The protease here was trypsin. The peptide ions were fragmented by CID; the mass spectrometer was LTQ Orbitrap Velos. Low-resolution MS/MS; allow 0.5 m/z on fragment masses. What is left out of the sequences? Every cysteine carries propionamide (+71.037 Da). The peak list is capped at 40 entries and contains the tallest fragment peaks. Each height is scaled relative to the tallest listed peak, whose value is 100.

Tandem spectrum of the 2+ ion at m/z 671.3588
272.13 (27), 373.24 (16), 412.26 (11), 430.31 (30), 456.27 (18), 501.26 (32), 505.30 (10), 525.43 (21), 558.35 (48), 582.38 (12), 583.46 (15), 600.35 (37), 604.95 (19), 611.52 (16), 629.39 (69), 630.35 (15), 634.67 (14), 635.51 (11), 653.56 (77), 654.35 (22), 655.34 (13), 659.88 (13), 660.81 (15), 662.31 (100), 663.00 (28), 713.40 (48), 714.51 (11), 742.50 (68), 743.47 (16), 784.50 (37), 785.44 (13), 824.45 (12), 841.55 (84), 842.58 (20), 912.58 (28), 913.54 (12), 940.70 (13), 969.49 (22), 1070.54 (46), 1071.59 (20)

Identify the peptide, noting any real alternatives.
ASDQVVIAQGTPR [firm, 99%]

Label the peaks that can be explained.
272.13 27 y_2
373.24 16 y_3
412.26 11 y_4-H2O or y_8-H2O²⁺
430.31 30 y_4
456.27 18 unknown
501.26 32 b_5
505.30 10 unknown
525.43 21 unknown
558.35 48 y_5
582.38 12 b_6-H2O
583.46 15 y_11-H2O²⁺ or b_6-NH3
600.35 37 b_6
604.95 19 unknown
611.52 16 unknown
629.39 69 y_6
630.35 15 y_6 M+1
634.67 14 unknown
635.51 11 unknown
653.56 77 unknown
654.35 22 unknown
655.34 13 unknown
659.88 13 unknown
660.81 15 unknown
662.31 100 precursor-H2O²⁺
663.00 28 unknown
713.40 48 b_7
714.51 11 b_7 M+1
742.50 68 y_7
743.47 16 y_7 M+1
784.50 37 b_8
785.44 13 b_8 M+1
824.45 12 unknown
841.55 84 y_8
842.58 20 y_8 M+1
912.58 28 b_9
913.54 12 b_9 M+1
940.70 13 y_9
969.49 22 b_10
1070.54 46 b_11
1071.59 20 b_11 M+1

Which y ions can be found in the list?
y2, y3, y4, y5, y6, y7, y8 and y9.

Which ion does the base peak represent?
It is precursor-H2O²⁺ at m/z 662.31: the whole peptide after loss of water.